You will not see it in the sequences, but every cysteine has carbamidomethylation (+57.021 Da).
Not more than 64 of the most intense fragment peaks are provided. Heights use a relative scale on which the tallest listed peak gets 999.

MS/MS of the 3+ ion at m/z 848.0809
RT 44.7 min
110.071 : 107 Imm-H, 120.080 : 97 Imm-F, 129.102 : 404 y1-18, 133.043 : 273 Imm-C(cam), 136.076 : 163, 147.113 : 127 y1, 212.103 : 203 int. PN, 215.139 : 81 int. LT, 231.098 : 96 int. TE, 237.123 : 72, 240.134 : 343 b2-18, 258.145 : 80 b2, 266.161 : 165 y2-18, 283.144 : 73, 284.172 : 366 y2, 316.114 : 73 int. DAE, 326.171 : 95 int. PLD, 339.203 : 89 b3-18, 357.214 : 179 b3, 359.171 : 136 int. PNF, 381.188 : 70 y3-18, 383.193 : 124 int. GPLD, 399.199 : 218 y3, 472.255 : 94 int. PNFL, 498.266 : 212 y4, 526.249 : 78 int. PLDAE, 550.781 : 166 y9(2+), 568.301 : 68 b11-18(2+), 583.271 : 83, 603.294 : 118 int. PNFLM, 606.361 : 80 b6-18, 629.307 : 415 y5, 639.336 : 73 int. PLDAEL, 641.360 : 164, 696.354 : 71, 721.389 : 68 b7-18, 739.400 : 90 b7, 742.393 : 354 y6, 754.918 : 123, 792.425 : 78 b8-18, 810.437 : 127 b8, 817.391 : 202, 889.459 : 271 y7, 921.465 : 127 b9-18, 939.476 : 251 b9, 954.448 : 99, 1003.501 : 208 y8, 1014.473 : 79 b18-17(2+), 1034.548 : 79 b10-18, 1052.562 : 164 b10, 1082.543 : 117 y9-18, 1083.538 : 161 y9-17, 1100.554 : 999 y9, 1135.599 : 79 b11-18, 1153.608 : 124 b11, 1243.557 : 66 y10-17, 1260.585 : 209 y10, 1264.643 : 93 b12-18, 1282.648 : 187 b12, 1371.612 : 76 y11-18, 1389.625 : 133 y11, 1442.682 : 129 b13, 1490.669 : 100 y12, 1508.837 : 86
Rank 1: EKVGPLDAELTECPNFLMVDHK
Confidence: 99%
PTMs: only the fixed ones | Theoretical neutral mass: 2541.2243 Da | Error: -1.4 ppm | Bonds covered: 17 of 21 | Protein match: Uncharacterized protein (CUB97_09355, A0A2M8MBF3) | Protein positions: 263-284 | Observed mass: 2541.221 Da | Residues whose order the peaks leave open: E1-K2, G4-D7

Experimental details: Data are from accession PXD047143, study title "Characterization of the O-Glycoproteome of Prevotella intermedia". The sample was prepared from Prevotella intermedia ATCC 25611 = DSM 20706. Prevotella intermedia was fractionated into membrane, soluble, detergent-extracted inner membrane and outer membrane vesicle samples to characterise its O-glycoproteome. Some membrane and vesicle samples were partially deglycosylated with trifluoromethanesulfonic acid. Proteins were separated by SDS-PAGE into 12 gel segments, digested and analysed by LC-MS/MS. Sample conditions: strain: ATCC 25611. Proteins were proteolysed with trypsin. Analysis was carried out on Orbitrap Fusion Lumos.